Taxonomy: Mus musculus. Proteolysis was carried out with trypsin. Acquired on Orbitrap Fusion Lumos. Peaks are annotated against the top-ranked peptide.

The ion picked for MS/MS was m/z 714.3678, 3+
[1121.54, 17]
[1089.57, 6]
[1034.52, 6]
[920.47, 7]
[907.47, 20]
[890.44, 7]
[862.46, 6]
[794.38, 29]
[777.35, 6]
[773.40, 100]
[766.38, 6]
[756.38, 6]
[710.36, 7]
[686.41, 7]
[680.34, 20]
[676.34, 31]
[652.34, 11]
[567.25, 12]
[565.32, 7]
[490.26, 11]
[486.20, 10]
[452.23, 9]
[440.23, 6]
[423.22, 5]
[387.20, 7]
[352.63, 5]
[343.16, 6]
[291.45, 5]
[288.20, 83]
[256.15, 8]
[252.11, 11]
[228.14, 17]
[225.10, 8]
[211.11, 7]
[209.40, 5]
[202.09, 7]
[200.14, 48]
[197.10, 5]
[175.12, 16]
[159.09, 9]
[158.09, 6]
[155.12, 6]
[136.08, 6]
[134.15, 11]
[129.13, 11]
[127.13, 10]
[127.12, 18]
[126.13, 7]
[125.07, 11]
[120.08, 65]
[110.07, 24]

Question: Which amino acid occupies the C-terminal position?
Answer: Arginine, symbol R.

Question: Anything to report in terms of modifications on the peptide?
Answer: Modifications to report: none.

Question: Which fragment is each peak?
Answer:
  110.07 Imm-H
  120.08 Imm-F
  158.09 y1-NH3+
  159.09 Imm-W
  175.12 y1+
  197.10 SH-CO internal
  200.14 a2+
  211.11 b2-NH3+
  225.10 SH internal
  228.14 b2+
  252.11 HN internal
  288.20 y2+
  343.16 b3+
  387.20 y6++
  486.20 PWSD internal
  490.26 y4+
  652.34 a6+
  676.34 y5+
  680.34 b6+
  773.40 y6+
  777.35 b7-NH3+
  794.38 b7+
  890.44 b8-NH3+
  907.47 b8+
  920.47 y7+
  1034.52 y8+
  1089.57 b10-H2O+
  1121.54 y9+

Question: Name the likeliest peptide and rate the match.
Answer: NLDLSHNLISNFPWSDLR (confidence 0.99)

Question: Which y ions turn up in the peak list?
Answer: y1, y2, y4, y5, y6, y7, y8 and y9.